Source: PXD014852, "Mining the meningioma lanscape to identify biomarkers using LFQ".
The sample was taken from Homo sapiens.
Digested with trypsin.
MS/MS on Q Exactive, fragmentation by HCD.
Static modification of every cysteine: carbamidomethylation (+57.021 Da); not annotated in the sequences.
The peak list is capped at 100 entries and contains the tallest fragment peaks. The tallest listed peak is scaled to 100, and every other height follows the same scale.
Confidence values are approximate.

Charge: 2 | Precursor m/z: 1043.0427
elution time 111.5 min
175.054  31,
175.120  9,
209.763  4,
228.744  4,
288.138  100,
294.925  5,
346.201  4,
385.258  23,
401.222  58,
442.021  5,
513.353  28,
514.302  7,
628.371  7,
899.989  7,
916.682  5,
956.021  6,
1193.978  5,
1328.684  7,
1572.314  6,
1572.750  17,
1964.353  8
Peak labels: 288.138 (b2+) | 401.222 (b3+) | 175.054 (b1+) | 513.353 (y4+) | 385.258 (y3+) | 1572.750 (b14+) | 175.120 (y1+) | 514.302 (b4+) | 1328.684 (y12+) | 956.021 (y17++)
Possible identities:
- [Carbamyl]-MILIQDGSQNTNVDKPLR (highly likely)
Chemical formula: C87H149N27O30S
Calculated monoisotopic mass: 2084.0684 Da
Precursor mass error: +1.2 ppm
Share of listed intensity explained: 82%
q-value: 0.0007
Protein match: Far upstream element-binding protein 2 (KHSRP, Q92945)
Protein positions: 267-284
Species: Homo sapiens
Order taken from the database: Q5-D6, G7-D14, P16-L17